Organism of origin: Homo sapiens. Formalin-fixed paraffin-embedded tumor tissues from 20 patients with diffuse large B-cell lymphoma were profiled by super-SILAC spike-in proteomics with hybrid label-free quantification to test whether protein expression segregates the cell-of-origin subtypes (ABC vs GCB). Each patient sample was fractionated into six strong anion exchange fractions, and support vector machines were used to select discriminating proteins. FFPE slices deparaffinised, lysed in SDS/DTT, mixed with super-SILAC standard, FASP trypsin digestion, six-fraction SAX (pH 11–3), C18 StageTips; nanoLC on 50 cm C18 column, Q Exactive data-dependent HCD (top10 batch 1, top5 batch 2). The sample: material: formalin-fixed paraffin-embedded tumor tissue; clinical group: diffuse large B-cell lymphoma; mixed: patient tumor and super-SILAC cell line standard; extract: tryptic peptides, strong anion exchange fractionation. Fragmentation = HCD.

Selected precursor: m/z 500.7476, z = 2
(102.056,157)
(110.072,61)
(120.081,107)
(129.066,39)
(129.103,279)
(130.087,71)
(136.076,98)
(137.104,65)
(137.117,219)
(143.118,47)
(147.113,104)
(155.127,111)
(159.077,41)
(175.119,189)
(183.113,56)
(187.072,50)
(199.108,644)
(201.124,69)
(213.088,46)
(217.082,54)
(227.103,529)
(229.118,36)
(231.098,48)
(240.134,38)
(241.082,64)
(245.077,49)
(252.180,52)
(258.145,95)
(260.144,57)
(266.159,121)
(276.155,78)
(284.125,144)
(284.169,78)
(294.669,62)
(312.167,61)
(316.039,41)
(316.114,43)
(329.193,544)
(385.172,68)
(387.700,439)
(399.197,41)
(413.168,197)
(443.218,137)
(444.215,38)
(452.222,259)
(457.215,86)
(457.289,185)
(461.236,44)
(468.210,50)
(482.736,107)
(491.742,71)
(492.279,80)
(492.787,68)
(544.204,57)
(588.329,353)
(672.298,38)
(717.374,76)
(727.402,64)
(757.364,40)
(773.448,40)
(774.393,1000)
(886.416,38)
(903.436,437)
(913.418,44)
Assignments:
  175.12 y1
  329.19 y3
  457.29 y4
  588.33 y5
  294.67 y5^2+
  717.37 y6
  774.39 y7
  387.70 y7^2+
  903.44 y8
  452.22 y8^2+
  227.10 b2
  284.13 b3
  413.17 b4
  544.20 b5
  672.30 b6
  312.17 y3-NH3
  757.36 y7-NH3
  886.42 y8-NH3
  443.22 y8-H2O^2+
  199.11 a2
  385.17 a4
  491.74 precursor-H2O^2+
  159.08 internal EG-CO
  187.07 internal EG
  260.14 internal MK
  316.11 internal EGE
  102.06 Imm-E
Likeliest peptide: PEGEMKPGR
Confidence: very strong
Alternatives: none in contention
Mods: none | Elemental formula: C41H69N13O14S | Calculated mass: 999.4808 Da | Precursor error: -0.1 ppm | Matched intensity: 68% | Cleavages seen: 7 of 8 | Taxon: Homo sapiens | Precursor neutral mass: 999.481 Da